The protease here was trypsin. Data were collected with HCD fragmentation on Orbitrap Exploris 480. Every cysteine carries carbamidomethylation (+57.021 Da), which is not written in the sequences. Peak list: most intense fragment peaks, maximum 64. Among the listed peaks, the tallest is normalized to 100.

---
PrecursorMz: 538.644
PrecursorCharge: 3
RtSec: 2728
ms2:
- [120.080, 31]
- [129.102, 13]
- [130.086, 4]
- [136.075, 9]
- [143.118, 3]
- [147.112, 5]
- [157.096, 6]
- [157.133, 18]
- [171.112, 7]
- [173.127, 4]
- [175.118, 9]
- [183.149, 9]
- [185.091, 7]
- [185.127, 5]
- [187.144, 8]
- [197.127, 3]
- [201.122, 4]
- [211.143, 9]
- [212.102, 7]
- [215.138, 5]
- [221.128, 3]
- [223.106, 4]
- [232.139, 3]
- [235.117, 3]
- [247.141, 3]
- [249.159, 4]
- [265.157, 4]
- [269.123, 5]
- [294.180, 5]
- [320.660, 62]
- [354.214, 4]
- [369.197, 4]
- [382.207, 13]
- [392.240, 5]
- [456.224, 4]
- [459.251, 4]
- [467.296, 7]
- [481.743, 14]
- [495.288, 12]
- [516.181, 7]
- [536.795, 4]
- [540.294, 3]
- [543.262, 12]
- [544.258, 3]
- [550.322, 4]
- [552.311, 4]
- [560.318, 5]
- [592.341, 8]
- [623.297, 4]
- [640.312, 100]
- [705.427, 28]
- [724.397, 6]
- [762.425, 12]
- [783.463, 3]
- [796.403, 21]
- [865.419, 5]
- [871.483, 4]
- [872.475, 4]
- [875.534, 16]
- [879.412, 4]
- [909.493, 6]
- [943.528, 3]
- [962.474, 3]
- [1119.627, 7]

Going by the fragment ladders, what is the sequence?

Precursor neutral mass is 1612.910 Da (m/z 538.644, charge state 3+).

y-ion ladder, read starting at the C-terminus, from H2O plus a proton (19.018):
y1 175.118: +156.100 = R
y2 232.139: +57.021 = G
y3 369.197: +137.058 = H
y4 456.224: +87.027 = S
y5 543.262: +87.038 = S
y6 640.312: +97.050 = P
y? 796.403: +156.091 = possibly R, or G + V (order not shown)
y? 909.493: +113.090 = L/I
y? 1119.627: +210.134 = possibly L/I + P (order not shown)
What remains between the final y ion and the whole peptide (MH+)? 494.29 = an open gap

b series from the N-terminal end, starting value H+ (1.007):
b2 211.143: +210.136 = possibly L/I + P (order not shown)
b4 382.207: +171.064 = possibly G + N (order not shown)
b5 495.288: +113.081 = L/I
b6 592.341: +97.053 = P
b7 705.427: +113.086 = L/I
b9 875.534: +170.107 = possibly A + V, or G + L/I (order not shown)

Joining the ladders at b 875.534 and y 796.403: 57.01 = G
Joining the ladders at b 875.534 and y 640.312: 99.08 = V

That gives (210.136 Da)(171.064 Da)LPLLGVPSSHGR; these steps do not settle the rest. L stands for leucine or isoleucine, which have the same mass.

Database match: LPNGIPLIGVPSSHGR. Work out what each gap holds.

210.136: LP, 210.137 by calculation
171.064: NG, 171.064 by calculation
Its calculated mass is 1612.905 Da, and the precursor gives 1612.910.

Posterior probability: 0.99
Peak annotations:
- y6, 640.312
- y6++, 320.660
- b7, 705.427
- y8, 796.403
- b9, 875.534
- int(GV-CO), 129.102
- b4, 382.207
- y5, 543.262
- b5, 495.288
- b2, 211.143
- y1, 175.118
- a2, 183.149
- b6, 592.341
- a5, 467.296
- y11, 1119.627
- int(PN), 212.102
- int(PS), 185.091
- int(GI), 171.112
- y9, 909.493
- int(GV), 157.096
- y11++, 560.318
- int(PNG), 269.123
- a4, 354.214
- y3, 369.197
- y4, 456.224
- y2, 232.139
- int(VP), 197.127
- int(GI-CO), 143.118